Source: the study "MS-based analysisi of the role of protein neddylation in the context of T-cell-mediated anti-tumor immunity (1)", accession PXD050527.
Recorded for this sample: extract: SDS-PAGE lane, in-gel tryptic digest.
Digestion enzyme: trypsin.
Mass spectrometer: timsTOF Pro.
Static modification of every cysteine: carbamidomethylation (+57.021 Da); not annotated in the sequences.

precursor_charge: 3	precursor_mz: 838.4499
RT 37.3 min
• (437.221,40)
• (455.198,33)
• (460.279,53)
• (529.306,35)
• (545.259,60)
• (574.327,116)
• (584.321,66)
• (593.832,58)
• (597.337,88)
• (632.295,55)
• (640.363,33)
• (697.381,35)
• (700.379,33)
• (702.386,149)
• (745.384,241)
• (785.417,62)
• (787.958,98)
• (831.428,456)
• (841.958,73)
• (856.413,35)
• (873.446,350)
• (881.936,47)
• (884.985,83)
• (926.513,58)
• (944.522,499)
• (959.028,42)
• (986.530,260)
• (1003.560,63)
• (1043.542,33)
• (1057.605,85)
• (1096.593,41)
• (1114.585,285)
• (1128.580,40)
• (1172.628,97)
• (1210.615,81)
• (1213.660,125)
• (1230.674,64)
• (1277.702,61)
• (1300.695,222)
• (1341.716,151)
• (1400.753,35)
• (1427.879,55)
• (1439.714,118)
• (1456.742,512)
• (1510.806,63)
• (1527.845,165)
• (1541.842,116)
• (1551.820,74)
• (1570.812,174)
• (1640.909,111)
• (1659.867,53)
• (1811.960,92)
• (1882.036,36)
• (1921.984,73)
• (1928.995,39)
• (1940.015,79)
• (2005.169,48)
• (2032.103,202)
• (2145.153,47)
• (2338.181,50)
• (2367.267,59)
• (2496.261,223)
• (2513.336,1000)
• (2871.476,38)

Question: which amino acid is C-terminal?
Lysine, symbol K.

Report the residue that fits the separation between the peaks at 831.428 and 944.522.
Gap of 113.094 observed, consistent with residue mass 113.084 for leucine or isoleucine (L/I).

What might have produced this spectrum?
ASKEESLQIQVQDILEQNEALK
Estimated confidence: secure, 99%
Lower-ranked matches: -

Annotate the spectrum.
437.22 (b8^2), 460.28 (y4), 529.31 (y9^2), 545.26 (b5), 574.33 (y5), 632.30 (b6), 700.38 (y12^2), 702.39 (y6), 745.38 (b7), 785.42 (b14^2), 831.43 (y7), 841.96 (b15^2), 856.41 (b8-17), 873.45 (b8), 884.99 (y15^2), 926.51 (y8-18), 944.52 (y8), 986.53 (b9), 1057.61 (y9), 1096.59 (b10-18), 1114.59 (b10), 1172.63 (y10), 1213.66 (b11), 1300.70 (y11), 1341.72 (b12), 1439.71 (b13-17), 1456.74 (b13), 1510.81 (y13-17), 1527.85 (y13), 1551.82 (b14-18), 1640.91 (y14), 1811.96 (b16), 1882.04 (y16), 1921.98 (b17-18), 1940.02 (b17), 2367.27 (b21), 2513.34 (precursor)

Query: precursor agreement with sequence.
Compared with the calculated m/z (838.4413), the error amounts to +10.3 ppm.

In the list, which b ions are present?
b5, b6, b7, b8, b9, b10, b11, b12, b13, b14, b15, b16, b17 and b21.

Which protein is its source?
Kinectin (Ktn1, Q61595), residues 564 to 585.